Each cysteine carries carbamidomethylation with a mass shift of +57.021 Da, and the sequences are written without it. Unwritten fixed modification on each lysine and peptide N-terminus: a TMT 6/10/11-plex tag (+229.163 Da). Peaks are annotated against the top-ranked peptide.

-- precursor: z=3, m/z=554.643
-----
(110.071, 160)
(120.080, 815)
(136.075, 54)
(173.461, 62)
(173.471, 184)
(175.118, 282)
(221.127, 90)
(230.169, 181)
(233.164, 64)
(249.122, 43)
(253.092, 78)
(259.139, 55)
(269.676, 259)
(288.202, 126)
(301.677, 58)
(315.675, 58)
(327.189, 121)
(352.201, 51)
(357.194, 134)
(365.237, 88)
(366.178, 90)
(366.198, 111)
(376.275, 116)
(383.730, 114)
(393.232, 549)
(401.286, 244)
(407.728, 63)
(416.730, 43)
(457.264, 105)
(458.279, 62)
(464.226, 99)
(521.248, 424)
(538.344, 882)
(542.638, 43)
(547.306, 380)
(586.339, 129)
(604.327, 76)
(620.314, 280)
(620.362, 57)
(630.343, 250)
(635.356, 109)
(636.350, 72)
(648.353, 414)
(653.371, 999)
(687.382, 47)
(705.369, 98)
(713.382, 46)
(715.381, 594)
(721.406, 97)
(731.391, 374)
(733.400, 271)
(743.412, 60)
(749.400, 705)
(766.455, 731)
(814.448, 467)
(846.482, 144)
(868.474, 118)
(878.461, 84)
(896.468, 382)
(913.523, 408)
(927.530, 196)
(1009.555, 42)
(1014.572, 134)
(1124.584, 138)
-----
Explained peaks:
mz,ion
175.118,y1 +R
288.202,y2 +L
401.286,y3 +L
538.344,y4 +H
269.676,y4++
653.371,y5 +D
327.189,y5++
766.455,y6 +I
383.730,y6++
913.523,y7 +F
457.264,y7++
1014.572,y8 +T
393.232,b1 +Y
547.306,b3 +PG
648.353,b4 +T
749.400,b5 +T
896.468,b6 +F
1009.555,b7 +I
1124.584,b8 +D
636.350,y5-NH3
630.343,b4-H2O
731.391,b5-H2O
878.461,b6-H2O
365.237,a1
620.362,a4
721.406,a5
868.474,a6
221.127,int TF-CO
249.122,int TF
253.092,int DH
366.178,int IDH
110.071,imm. H
120.080,imm. F
136.075,imm. Y
230.169,cleaved tag
Likeliest peptide: YPGTTFIDHLLR - 0.99
Modifications: only the fixed ones; Molecular formula: C75[13C]4H121N18[15N]O20; Monoisotopic mass: 1660.9140 Da; Explained intensity: 70%; Backbone bonds with an ion: 10 of 11; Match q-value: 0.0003; Protein match: ATP citrate synthase (CTHT_0015950, G0S246); Protein positions: 237-248; Organism: Chaetomium thermophilum
Probably co-isolated: DIQEVILVGGMTR (3+), giving b2 458.279, y4 464.226, y5 521.248, b3 586.339, y6 620.314, b4 715.381, y7 733.400, b5 814.448, y8 846.482, b6 927.530

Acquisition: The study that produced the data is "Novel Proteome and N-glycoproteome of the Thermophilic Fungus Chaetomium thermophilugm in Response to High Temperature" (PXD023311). Sample origin: Thermochaetoides thermophila. The proteins were cleaved with trypsin. Run on Q Exactive Plus, fragmented with HCD.